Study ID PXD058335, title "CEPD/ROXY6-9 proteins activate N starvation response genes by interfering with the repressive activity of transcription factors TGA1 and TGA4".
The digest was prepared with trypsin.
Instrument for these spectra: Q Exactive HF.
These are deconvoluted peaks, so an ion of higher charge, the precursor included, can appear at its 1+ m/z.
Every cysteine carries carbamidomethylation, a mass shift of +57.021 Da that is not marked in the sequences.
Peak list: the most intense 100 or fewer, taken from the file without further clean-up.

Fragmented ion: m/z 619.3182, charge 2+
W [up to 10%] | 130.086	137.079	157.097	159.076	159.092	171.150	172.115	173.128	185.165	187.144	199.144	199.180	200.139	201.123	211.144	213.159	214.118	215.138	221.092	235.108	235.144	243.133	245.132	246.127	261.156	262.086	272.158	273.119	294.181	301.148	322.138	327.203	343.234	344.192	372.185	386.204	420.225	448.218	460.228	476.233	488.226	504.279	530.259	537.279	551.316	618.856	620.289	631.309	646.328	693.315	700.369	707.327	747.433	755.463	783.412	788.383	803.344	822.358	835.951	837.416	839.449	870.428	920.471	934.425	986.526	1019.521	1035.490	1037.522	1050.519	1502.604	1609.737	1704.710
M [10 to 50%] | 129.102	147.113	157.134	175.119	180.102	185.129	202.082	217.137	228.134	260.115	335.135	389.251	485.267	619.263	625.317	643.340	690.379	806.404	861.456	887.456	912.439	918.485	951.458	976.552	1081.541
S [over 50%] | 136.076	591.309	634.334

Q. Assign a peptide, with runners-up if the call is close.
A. GVYGNLPGWFK [99%]

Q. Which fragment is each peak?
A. 129.102 a_2 | 130.086 y_1-NH3 | 136.076 imm Y | 137.079 imm Y iso1 | 147.113 y_1 | 157.097 b_2 | 159.092 imm W | 294.181 y_2 | 335.135 int. YGN | 448.218 int. YGNL | 488.226 int. PGWF | 537.279 y_4 | 634.334 y_5 | 861.456 y_7 | 918.485 y_8 | 1081.541 y_9

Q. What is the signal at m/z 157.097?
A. The annotation at m/z 157.097 is b_2, which stands for the first 2 residues (GV), charge 1+.

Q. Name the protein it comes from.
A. peptidylprolyl isomerase (AT9943_LOCUS5403, A0A7G2E4T5), residues 510 to 520; the same sequence is also encoded elsewhere (other genes: 3).

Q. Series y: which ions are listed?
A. y1, y2, y4, y5, y7, y8 and y9.

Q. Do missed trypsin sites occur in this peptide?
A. There are none.